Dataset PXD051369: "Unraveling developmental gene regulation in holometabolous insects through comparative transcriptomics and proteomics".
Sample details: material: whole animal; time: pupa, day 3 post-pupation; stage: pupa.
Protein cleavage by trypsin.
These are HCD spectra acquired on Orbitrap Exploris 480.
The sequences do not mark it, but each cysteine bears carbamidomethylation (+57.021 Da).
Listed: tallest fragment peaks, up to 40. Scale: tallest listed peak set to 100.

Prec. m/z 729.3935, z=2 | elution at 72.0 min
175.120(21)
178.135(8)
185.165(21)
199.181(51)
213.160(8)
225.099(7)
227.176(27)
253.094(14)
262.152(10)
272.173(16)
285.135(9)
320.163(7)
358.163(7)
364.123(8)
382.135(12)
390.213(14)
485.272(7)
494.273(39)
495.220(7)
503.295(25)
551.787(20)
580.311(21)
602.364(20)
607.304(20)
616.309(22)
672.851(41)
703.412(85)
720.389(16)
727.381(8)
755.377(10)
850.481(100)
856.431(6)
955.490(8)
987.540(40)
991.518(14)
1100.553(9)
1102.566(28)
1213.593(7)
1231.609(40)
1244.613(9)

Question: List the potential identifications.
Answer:
  LLEDHFTVLQSR (0.99)

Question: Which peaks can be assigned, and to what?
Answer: 175.12 [y1]; 185.17 [int VL-CO]; 199.18 [a2]; 213.16 [int VL]; 225.10 [int DH-CO]; 227.18 [b2]; 253.09 [int DH]; 262.15 [y2]; 285.14 [int HF]; 358.16 [int LED]; 382.14 [int EDH]; 390.21 [y3]; 485.27 [y8-H2O 2+]; 494.27 [y8 2+]; 495.22 [int LEDH]; 503.30 [y4]; 551.79 [y9 2+]; 602.36 [y5]; 607.30 [y10-H2O 2+]; 616.31 [y10 2+]; 672.85 [y11 2+]; 703.41 [y6]; 720.39 [precursor-H2O 2+]; 727.38 [a6]; 755.38 [b6]; 850.48 [y7]; 856.43 [b7]; 955.49 [b8]; 987.54 [y8]; 1102.57 [y9]; 1213.59 [y10-H2O]; 1231.61 [y10]

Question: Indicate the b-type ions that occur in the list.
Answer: b2, b6, b7 and b8.

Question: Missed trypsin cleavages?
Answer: None.

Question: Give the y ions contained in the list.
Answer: y1, y2, y3, y4, y5, y6, y7, y8, y9, y10 and y11.

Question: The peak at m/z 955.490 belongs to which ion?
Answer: The signal at m/z 955.490 corresponds to b8, namely the first 8 residues (LLEDHFTV), charge 1+.